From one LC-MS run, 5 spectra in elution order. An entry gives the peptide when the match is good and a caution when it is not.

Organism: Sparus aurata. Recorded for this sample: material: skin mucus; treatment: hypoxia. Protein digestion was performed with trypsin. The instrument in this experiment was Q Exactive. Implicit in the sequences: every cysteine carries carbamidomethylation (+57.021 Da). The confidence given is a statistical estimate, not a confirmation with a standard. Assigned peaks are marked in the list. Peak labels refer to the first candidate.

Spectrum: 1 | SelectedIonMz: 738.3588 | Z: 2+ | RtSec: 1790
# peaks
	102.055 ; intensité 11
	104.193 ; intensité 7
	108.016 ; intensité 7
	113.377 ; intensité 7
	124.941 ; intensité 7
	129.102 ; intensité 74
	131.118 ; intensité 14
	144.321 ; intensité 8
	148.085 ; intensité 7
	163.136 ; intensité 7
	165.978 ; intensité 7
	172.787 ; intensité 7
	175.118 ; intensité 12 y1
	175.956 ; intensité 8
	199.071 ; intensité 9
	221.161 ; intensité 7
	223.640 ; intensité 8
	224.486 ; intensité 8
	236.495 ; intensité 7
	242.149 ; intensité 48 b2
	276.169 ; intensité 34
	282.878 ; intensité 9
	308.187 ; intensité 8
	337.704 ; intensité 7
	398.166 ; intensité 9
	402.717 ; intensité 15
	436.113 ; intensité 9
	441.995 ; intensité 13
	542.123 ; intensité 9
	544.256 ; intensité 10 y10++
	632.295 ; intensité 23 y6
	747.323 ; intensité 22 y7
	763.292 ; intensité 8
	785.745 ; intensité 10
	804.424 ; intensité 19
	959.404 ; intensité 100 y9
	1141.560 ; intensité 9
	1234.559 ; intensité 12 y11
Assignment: IQFKPDDGSTPDR, 99%
Modified residues: none | Elemental formula: C63H98N18O23 | Protein: Far upstream element (FUSE) binding protein 1 (FUBP1, A0A671VBB2) | Protein's organism: Sparus aurata

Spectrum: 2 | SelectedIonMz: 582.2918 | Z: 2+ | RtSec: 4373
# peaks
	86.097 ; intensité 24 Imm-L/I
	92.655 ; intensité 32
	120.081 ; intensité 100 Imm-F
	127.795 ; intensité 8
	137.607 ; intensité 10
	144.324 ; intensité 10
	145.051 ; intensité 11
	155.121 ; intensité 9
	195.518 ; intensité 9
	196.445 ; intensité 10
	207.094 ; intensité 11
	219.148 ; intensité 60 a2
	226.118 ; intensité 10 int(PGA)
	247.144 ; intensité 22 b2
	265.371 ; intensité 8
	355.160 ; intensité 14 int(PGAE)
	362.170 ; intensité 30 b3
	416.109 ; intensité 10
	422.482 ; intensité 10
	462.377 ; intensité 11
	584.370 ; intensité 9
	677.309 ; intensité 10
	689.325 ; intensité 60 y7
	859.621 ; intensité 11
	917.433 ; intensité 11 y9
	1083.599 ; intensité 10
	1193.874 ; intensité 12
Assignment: FVDLPGAEMGK, 90%
Modified residues: none | Elemental formula: C52H82N12O16S | Protein: Bifunctional glutamate/proline--tRNA ligase (EPRS1, A0A671YUF6) | Protein's organism: Sparus aurata

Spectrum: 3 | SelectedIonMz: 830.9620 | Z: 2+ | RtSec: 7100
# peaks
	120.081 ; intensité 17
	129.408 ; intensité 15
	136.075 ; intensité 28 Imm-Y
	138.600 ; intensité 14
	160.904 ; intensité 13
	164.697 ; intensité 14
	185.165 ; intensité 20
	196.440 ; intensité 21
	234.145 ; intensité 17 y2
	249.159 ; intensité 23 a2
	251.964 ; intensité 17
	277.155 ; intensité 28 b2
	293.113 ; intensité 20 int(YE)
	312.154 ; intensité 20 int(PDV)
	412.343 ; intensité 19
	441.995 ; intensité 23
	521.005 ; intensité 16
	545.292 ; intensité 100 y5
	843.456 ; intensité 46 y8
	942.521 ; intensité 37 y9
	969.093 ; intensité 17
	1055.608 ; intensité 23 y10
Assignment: LYESLLVGQLPDVSK, 90%
Modified residues: none | Elemental formula: C76H125N17O24 | Protein: Glycogen [starch] synthase (GYS1, A0A671VQQ0) | Protein's organism: Sparus aurata

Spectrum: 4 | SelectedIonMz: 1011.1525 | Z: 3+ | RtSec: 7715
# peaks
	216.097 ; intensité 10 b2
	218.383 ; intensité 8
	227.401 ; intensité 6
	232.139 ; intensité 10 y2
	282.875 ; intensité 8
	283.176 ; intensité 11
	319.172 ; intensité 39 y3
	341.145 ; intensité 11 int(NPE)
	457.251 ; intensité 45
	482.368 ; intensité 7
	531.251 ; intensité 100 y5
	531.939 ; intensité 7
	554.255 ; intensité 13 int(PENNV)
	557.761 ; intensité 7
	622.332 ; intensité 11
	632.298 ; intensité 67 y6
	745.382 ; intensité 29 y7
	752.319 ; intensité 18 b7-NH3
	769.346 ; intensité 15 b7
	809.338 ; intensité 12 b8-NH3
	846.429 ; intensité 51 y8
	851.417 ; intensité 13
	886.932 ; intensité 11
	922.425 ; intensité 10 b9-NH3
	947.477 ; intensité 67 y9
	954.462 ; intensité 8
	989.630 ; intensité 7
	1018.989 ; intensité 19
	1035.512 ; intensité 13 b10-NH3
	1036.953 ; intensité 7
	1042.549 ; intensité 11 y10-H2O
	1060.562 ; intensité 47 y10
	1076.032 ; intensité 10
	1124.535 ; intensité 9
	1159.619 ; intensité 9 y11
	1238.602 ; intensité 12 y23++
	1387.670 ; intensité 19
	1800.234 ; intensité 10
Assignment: TNPENNVGLITMANNCEVLTTLTPDSGR, 90%
Modified residues: only the fixed ones | Elemental formula: C124H207N37O47S2 | Protein: 26S proteasome non-ATPase regulatory subunit 4 (PSMD4, A0A671VTU7) | Protein's organism: Sparus aurata

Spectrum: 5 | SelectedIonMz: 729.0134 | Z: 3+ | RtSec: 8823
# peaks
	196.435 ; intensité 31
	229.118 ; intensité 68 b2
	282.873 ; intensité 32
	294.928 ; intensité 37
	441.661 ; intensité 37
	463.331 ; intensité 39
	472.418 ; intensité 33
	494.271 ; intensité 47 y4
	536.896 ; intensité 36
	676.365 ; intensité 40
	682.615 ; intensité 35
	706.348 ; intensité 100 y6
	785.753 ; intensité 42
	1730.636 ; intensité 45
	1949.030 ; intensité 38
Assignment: DLLWYACDLTLDPDTAFR, 60%; or anything else, 40%